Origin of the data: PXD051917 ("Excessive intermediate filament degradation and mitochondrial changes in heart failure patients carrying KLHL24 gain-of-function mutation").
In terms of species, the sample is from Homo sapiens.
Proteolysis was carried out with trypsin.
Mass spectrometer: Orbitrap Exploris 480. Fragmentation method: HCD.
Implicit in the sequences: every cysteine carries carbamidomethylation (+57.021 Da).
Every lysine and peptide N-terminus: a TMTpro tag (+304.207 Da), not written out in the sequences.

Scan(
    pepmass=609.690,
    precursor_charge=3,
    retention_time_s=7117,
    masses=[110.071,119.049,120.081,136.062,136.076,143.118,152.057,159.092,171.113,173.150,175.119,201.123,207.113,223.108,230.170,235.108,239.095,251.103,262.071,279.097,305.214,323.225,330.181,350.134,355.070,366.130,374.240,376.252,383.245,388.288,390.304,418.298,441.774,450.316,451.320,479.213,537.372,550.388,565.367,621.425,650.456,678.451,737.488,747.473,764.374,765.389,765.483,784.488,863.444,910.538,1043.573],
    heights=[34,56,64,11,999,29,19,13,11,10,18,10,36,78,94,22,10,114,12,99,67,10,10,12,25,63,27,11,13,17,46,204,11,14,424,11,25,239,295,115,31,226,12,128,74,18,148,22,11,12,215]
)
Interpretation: LFLSYDYAVK
Assignment confidence: 99%
Chemical formula: C76[13C]14H137N13[15N]4O22 | Bond coverage: 8 of 9 | Organism: Homo sapiens | Stretches of unproven order: Y5-D6
Fragment ions:
451.320  y1
550.388  y2
621.425  y3
784.488  y4
418.298  b1
565.367  b2
678.451  b3
765.483  b4
1043.573  b6
747.473  b4-18
910.538  b5-18
390.304  a1
537.372  a2
650.456  a3
737.488  a4
143.118  internal AV-28
171.113  internal AV
201.123  internal LS
207.113  internal YA-28
223.108  internal SY-28
235.108  internal YA
251.103  internal SY
279.097  internal YD
350.134  internal DYA
366.130  internal SYD
479.213  internal LSYD
120.081  immonium F
136.076  immonium Y
305.214  intact tag